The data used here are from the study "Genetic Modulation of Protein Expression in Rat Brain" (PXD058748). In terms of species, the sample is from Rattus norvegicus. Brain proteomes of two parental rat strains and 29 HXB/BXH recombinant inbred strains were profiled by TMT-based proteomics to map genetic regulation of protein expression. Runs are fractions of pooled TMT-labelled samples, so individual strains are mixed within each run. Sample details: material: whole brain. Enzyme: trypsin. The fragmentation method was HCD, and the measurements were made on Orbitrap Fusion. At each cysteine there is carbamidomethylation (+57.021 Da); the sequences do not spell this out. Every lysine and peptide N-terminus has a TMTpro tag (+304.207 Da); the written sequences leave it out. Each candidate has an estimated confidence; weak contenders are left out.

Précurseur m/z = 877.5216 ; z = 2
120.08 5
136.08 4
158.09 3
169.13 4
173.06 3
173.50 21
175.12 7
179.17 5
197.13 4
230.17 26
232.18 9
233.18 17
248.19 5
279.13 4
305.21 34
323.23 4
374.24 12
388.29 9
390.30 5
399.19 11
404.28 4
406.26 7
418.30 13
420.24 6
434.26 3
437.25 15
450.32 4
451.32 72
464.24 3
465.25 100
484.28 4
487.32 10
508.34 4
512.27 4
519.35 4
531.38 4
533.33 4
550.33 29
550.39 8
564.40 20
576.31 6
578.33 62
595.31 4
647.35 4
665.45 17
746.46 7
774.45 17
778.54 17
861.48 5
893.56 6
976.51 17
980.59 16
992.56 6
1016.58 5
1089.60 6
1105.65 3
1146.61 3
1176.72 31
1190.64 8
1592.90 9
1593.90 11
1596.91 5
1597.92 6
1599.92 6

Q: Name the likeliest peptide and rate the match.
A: CIPVSDLTLK
How sure: confident

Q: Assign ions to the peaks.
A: PV-CO internal = 169.13; PV internal = 197.13; tag ion = 305.21; PVSD internal = 399.19; a1 = 437.25; y1 = 451.32; b1 = 465.25; PVSDL internal = 512.27; a2 = 550.33; y2 = 564.40; b2 = 578.33; y3 = 665.45; a4 = 746.46; b4 = 774.45; y4 = 778.54; b5 = 861.48; y5 = 893.56; b6 = 976.51; y6 = 980.59; b7 = 1089.60; y8 = 1176.72; b8 = 1190.64